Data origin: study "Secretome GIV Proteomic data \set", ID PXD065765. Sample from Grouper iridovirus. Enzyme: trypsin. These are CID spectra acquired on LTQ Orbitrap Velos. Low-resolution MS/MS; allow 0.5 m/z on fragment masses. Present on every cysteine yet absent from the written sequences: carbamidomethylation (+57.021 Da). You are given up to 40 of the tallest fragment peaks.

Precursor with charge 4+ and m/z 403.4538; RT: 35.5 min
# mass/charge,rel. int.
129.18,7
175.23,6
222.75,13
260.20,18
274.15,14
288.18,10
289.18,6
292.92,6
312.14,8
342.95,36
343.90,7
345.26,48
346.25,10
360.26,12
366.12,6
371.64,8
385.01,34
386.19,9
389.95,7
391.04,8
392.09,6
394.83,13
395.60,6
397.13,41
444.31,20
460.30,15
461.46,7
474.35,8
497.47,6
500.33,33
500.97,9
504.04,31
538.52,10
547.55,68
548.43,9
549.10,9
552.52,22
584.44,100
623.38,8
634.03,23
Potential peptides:
  GAHEKTDEMPAVAVR, probability 0.99
Chemical formula: C67H111N21O23S
Theoretical neutral mass: 1609.7882 Da
Error: -1.3 ppm
Share of listed intensity explained: 38%
Cleavages seen: 7 of 14
From protein: Sema domain-containing protein (GIV87, Q5GAC9)
Organism: Grouper iridovirus
Precursor neutral mass: 1609.786 Da
Residues the ladder does not order: G1-A2, H3-M9
Fragment annotation:
- 175.23: y1
- 274.15: y2
- 345.26: y3
- 444.31: y4
- 222.75: y4++
- 129.18: b2
- 500.33: b9++
- 549.10: b10++
- 584.44: b11++
- 634.03: b12++